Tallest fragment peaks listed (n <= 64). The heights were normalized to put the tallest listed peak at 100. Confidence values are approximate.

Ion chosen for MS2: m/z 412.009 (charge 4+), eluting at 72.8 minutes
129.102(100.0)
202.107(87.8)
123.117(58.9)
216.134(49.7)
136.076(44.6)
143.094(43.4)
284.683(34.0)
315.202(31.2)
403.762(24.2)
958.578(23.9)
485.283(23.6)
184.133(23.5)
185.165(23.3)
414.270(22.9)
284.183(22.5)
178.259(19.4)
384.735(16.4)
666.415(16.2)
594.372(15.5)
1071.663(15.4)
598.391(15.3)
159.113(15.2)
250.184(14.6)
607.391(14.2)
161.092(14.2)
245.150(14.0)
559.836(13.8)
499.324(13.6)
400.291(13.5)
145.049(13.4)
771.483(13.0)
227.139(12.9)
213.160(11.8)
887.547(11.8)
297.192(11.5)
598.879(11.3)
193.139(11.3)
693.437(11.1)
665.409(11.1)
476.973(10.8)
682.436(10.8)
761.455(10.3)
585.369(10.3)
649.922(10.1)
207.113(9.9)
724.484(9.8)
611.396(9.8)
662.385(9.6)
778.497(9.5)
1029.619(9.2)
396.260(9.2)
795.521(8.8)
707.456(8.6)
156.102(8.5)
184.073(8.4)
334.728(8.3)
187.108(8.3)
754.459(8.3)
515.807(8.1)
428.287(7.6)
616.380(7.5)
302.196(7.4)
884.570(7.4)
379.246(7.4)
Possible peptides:
#1 VSKVIAYLKRLVNAA (confidence 99%)
Intensity explained: 21%
Bond coverage: 8 of 14
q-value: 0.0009
Source protein: Secretogranin-2 (SCG2, P13521)
Protein positions: 307-321
Observed mass: 1644.007 Da
What each peak is:
136.076 → imm Y
159.113 → a(2)+
161.092 → y(2)+
187.108 → b(2)+
297.192 → b(3)-H2O+
315.202 → b(3)+
396.260 → b(4)-H2O+
414.270 → b(4)+
428.287 → internal-SKVI
515.807 → y(9)-NH3++
559.836 → y(10)++
598.391 → b(6)+
616.380 → y(11)++
754.459 → y(7)-NH3+
761.455 → b(7)+
771.483 → y(7)+
884.570 → y(8)+

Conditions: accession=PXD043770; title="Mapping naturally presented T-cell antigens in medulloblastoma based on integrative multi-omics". Species: Homo sapiens. Sample details: material: brain tumor tissue; clinical group: medulloblastoma; extract: HLA class II immunoprecipitation (Tü39 and L243). Protease treatment was omitted before the peptides were measured. The instrument was Orbitrap Fusion Lumos, and the fragmentation method was HCD.